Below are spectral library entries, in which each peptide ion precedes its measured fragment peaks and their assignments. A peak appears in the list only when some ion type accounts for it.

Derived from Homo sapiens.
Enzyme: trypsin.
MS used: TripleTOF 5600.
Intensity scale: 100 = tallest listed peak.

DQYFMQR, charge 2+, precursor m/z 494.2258
175.116 <37> [y(1)]  244.090 <88> [b(2)]  303.180 <51> [y(2)]  434.223 <37> [y(3)]  581.296 <63> [y(4)]  744.337 <100> [y(5)]
Match confidence: 0.98